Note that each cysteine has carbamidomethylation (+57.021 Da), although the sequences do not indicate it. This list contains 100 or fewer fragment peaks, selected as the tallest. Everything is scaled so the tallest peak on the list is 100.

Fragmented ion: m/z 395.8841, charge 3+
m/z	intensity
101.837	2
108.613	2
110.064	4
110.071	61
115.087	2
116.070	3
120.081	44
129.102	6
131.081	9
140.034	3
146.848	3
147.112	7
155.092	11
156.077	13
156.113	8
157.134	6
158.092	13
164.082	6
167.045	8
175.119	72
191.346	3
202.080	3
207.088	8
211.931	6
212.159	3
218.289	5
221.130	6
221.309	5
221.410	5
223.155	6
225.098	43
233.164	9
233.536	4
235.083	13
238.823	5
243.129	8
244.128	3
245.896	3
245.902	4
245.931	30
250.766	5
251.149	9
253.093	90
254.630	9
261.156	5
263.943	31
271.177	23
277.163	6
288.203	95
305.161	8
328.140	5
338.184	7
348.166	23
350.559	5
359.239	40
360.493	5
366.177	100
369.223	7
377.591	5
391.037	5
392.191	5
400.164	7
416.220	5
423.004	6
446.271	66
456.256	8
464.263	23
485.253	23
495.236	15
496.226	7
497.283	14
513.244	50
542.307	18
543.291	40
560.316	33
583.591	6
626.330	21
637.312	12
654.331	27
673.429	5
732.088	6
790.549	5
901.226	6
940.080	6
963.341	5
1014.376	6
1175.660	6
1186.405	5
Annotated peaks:
110.071	immonium H
120.081	immonium F
158.092	y1-NH3
175.119	y1
202.080	internal NS
223.155	internal HI-CO
225.098	a2
235.083	b2-H2O
251.149	internal HI
253.093	b2
271.177	y2-NH3
288.203	y2
338.184	a3
348.166	b3-H2O
359.239	y3
366.177	b3
446.271	y4
485.253	a4
495.236	b4-H2O
513.244	b4
542.307	y5-H2O
543.291	y5-NH3
560.316	y5
626.330	b5
Candidate: DHIFLNSALR - 99%
Mods: none
Elemental formula: C53H84N16O15
Precursor mass error: +0.2 ppm
Intensity explained: 66%
Measured neutral mass: 1184.630 Da
Residues whose order the peaks leave open: D1-H2

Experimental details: These are HCD spectra. Sample: chemically synthesised peptides.